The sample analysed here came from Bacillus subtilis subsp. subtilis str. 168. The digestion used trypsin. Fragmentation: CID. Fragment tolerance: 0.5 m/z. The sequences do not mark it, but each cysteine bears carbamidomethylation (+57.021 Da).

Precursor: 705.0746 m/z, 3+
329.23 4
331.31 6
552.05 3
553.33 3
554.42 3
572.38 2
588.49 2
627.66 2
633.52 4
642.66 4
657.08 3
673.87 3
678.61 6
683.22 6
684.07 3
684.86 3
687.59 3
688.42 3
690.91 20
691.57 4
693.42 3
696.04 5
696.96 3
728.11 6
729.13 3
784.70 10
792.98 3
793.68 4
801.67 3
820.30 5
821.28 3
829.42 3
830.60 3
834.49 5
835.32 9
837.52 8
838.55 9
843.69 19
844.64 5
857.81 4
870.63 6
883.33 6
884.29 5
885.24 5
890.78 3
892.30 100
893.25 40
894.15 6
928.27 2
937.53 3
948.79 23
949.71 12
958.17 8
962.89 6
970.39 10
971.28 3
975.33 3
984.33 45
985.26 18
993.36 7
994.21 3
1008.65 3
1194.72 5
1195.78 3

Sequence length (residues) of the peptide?
Residues: 21.

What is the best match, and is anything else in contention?
(carb)-TAIVTGASRGIGRSIALDLAK
Confidence in the match: very likely

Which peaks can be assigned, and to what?
  331.31 y3
  792.98 y16++
  843.69 y17++
  329.23 b3
  892.30 b18++
  948.79 b19++
  984.33 b20++
  835.32 y17-NH3++

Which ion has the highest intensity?
mz=892.30; ion=b18++; description=the first 18 residues (TAIVTGASRGIGRSIALD), charge 2+

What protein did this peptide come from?
3-oxoacyl-[acyl-carrier-protein] reductase FabG (fabG, P51831), residues 6 to 26.

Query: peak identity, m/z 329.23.
It is b3 at m/z 329.23: the first 3 residues (TAI), charge 1+.

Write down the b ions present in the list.
b3, b18, b19 and b20.